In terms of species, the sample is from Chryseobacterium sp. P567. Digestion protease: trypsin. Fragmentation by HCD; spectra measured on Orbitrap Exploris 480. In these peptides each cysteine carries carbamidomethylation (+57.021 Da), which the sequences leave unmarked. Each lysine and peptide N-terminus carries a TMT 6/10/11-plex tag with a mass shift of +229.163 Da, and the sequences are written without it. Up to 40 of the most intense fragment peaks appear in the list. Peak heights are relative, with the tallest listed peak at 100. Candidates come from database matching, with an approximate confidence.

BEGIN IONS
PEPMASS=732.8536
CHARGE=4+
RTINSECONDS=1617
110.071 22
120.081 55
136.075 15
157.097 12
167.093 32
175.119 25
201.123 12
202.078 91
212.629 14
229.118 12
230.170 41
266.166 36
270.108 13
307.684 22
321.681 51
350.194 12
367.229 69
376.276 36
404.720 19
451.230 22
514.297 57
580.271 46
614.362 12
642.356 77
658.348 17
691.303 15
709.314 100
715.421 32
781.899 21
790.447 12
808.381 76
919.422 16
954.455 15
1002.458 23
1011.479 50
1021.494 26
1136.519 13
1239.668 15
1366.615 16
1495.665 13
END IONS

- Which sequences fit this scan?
  * HFQPSVSVQHETEDGNVVEEEFR, probability 98%

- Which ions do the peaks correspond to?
  y1 175.119
y3 451.230
y4 580.271
y5 709.314
y6 808.381
y8 1021.494
y17(2+) 1002.458
b1 367.229
b2 514.297
b3 642.356
b3(2+) 321.681
b9 1239.668
b15(2+) 954.455
b16(2+) 1011.479
y5-H2O 691.303
b5-H2O(2+) 404.720
a3 614.362
int VE-CO 201.123
int VE 229.118
immonium H 110.071
immonium F 120.081
whole tag 230.170